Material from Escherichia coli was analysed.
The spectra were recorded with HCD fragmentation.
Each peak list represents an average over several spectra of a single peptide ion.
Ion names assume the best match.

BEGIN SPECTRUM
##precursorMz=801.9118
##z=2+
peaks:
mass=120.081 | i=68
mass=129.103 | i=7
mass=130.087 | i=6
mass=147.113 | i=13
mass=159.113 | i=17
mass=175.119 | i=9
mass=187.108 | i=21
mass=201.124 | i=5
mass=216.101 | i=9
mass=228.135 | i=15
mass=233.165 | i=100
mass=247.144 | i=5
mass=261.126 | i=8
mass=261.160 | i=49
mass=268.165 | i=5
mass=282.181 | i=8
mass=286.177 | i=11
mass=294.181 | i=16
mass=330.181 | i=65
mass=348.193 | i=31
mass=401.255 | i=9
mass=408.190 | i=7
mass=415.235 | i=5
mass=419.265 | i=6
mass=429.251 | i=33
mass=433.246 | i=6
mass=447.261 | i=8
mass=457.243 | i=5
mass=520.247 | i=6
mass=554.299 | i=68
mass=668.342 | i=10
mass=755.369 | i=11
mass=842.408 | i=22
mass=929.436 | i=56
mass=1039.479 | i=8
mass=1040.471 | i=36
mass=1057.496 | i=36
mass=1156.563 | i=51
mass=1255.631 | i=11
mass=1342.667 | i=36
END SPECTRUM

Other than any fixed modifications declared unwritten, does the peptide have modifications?
Nope.

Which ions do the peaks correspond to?
| m/z | ion |
|---|---|
| 147.11 | y1 +K |
| 294.18 | y2 +F |
| 457.24 | y3 +Y |
| 554.30 | y4 +P |
| 668.34 | y5 +N |
| 755.37 | y6 +S |
| 842.41 | y7 +S |
| 929.44 | y8 +S |
| 1057.50 | y9 +Q |
| 1156.56 | y10 +V |
| 1255.63 | y11 +V |
| 1342.67 | y12 +S |
| 261.16 | b2 +FI |
| 348.19 | b3 +S |
| 447.26 | b4 +V |
| 129.10 | y1-H2O |
| 130.09 | y1-NH3 |
| 1039.48 | y9-H2O |
| 1040.47 | y9-NH3 |
| 520.25 | y9-H2O++ |
| 330.18 | b3-H2O |
| 429.25 | b4-H2O |
| 233.17 | a2 |
| 419.27 | a4 |
| 159.11 | internal SV-CO |
| 187.11 | internal SV |
| 201.12 | internal IS |
| 216.10 | internal QS |
| 228.14 | internal VQ |
| 261.13 | internal PY |
| 268.17 | internal SVV-H2O |
| 286.18 | internal SVV |
| 408.19 | internal PYF |
| 120.08 | imm. F |

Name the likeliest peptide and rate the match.
FISVVQSSSNPYFK
Reliability: firm, 99%

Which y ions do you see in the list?
y1, y2, y3, y4, y5, y6, y7, y8, y9, y10, y11 and y12.

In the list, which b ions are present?
b2, b3 and b4.

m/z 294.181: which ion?
The ion at m/z 294.181 is y2, corresponding to the last 2 residues (FK), charge 1+.